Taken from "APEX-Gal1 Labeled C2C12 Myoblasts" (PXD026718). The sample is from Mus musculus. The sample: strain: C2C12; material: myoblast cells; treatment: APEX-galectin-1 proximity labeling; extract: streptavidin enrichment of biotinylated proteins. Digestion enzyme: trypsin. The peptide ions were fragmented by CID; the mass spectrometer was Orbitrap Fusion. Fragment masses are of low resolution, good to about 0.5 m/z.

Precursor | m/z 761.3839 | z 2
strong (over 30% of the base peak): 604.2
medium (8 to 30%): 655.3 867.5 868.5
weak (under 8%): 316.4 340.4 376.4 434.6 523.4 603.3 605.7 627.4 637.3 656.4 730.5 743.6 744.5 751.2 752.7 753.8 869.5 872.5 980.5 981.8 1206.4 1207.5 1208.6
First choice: WEPELPSC[Carbamidomethyl]FK[TMT6plex] (99%)
PTMs: carbamidomethylation on C8 and a TMT 6/10/11-plex tag on K10; Elemental formula: C68[13C]4H105N14[15N]O19S; Monoisotopic mass: 1520.7536 Da; Explained intensity: 83%; Cleavages seen: 4 of 9; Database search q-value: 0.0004; Neutral mass: 1520.753 Da
Peaks accounted for:
- 376.4: y1+
- 523.4: y2+
- 867.5: y5+
- 1206.4: y8+
- 604.2: y8++
- 655.3: b5+
- 637.3: b5-H2O+
- 656.4: b5+ iso1
- 868.5: y5+ iso1
- 1207.5: y8+ iso1